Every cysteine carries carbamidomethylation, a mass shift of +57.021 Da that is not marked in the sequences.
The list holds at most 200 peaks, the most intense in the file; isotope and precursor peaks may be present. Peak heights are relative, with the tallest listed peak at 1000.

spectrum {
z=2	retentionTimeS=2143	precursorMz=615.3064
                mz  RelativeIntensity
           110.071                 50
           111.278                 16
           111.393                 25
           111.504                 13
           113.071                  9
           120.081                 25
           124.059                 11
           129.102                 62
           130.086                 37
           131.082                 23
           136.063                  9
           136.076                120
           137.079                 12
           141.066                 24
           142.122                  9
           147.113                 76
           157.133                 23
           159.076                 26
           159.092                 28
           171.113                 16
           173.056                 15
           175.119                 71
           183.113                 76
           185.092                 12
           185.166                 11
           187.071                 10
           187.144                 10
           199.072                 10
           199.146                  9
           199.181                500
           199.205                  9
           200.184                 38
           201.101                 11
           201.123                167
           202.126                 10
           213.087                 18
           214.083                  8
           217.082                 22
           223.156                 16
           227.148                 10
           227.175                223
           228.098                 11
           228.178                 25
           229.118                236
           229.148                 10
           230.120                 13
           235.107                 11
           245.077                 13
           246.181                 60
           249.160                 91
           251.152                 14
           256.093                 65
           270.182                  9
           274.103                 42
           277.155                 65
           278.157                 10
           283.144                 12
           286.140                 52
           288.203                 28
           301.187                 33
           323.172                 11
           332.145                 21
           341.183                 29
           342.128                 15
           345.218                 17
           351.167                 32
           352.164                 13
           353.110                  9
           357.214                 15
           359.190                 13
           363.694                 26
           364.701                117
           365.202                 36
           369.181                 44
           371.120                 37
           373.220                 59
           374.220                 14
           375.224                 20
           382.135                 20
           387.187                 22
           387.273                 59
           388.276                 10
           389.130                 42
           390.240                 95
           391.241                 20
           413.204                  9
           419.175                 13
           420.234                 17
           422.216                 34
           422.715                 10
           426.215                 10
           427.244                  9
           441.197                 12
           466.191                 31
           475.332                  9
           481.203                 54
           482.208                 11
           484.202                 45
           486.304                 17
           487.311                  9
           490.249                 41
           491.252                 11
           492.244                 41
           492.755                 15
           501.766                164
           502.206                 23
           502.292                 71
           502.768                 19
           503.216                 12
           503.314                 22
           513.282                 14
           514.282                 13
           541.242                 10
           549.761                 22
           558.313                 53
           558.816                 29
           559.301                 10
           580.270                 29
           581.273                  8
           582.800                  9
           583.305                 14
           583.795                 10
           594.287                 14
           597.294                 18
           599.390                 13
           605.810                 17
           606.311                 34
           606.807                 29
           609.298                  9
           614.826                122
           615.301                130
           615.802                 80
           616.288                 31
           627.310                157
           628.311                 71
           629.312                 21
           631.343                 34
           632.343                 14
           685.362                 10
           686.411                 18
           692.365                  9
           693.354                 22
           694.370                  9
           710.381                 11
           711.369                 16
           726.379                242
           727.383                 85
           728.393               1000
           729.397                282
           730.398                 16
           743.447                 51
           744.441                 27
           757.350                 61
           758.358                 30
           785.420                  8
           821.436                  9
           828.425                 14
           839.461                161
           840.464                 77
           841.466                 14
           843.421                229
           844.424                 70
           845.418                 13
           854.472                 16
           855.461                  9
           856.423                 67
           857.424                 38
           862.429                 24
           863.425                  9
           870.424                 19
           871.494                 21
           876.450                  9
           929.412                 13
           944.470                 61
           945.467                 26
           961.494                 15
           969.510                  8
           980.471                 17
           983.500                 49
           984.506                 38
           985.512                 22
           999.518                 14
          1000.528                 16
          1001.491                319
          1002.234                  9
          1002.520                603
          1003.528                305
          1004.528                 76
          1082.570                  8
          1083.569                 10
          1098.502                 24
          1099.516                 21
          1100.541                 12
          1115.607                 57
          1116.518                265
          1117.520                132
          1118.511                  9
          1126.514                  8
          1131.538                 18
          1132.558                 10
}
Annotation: 131.082 [int. GT-CO], 141.066 [int. GT-H2O], 159.076 [int. GT], 173.056 [int. N[Deamidated]G], 175.119 [y1], 185.092 [int. DP-CO], 199.072 [int. TD-H2O], 201.123 [a2], 202.126 [a2+i], 213.087 [int. DP], 217.082 [int. TD], 229.118 [b2], 230.120 [b2+i], 245.077 [int. ED], 256.093 [int. N[Deamidated]GT-H2O], 274.103 [int. N[Deamidated]GT], 286.140 [b3], 288.203 [y2], 342.128 [int. DPE], 359.190 [a4], 364.701 [y6²⁺], 365.202 [y6²⁺+i], 369.181 [b4-H2O], 387.187 [b4], 387.273 [y3], 388.276 [y3+i], 389.130 [int. N[Deamidated]GTD], 422.216 [y7²⁺], 422.715 [y7²⁺+i], 441.197 [int. PEDV], 484.202 [b5-H2O], 492.244 [y9-H2O²⁺], 549.761 [y10-H2O²⁺], 615.301 [p²⁺], 615.802 [p²⁺+i], 631.343 [y5], 632.343 [y5+i], 710.381 [y6-H2O], 711.369 [y6-NH3], 728.393 [y6], 729.397 [y6+i], 730.398 [y6+2i], 843.421 [y7], 844.424 [y7+i], 944.470 [y8], 945.467 [y8+i], 1001.491 [y9], 1098.502 [y10-H2O], 1116.518 [y10], 1117.520 [y10+i]
Candidate sequences:
#1 LN[Deamidated]GTDPEDVIR (confident, 99%)
Modifications: deamidation on N2
Elemental formula: C51H84N14O21
Precursor error: +3.8 ppm
Backbone bonds with an ion: 9 of 10
Observed mass: 1228.598 Da
Stretches of unproven order: E7-D8

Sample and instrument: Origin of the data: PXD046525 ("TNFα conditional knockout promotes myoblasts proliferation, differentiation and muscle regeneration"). This one is from Mus musculus. Experimental condition: material: primary myoblasts; genotype: floxed control (Tnf flox); time: 2 days differentiation; extract: cytoplasmic protein fraction. The proteins had been digested by trypsin. Peptides were fragmented with HCD and the spectra were recorded on Orbitrap Exploris 480.